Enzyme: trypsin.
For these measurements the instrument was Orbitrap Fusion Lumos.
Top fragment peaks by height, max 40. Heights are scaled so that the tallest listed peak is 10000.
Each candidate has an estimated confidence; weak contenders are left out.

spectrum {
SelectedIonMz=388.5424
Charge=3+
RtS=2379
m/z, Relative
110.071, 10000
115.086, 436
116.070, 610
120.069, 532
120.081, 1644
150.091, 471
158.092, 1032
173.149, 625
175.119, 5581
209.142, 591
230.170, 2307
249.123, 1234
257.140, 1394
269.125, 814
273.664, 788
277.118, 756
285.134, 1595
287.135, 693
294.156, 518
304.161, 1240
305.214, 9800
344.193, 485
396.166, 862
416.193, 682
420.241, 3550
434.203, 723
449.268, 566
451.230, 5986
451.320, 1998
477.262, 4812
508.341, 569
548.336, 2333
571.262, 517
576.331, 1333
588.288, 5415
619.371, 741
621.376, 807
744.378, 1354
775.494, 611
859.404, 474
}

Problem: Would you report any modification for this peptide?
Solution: Yes, the peptide bears a TMTpro tag on the N-terminus.

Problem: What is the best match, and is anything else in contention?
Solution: [+304.2071]-DGVHFER (99%)

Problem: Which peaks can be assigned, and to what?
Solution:
* 110.071 = immonium H
* 120.081 = immonium F
* 158.092 = y1-NH3+
* 175.119 = y1+
* 249.123 = internal-FE-CO
* 257.140 = internal-HF-CO
* 277.118 = internal-FE
* 285.134 = internal-HF
* 287.135 = y2-NH3+
* 294.156 = internal-GVH
* 304.161 = y2+
* 305.214 = whole tag
* 420.241 = b1+
* 434.203 = y3-NH3+
* 449.268 = a2+
* 451.230 = y3+
* 477.262 = b2+
* 548.336 = a3+
* 571.262 = y4-NH3+
* 576.331 = b3+
* 588.288 = y4+
* 744.378 = y6+

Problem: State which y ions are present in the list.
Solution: y1, y2, y3, y4 and y6.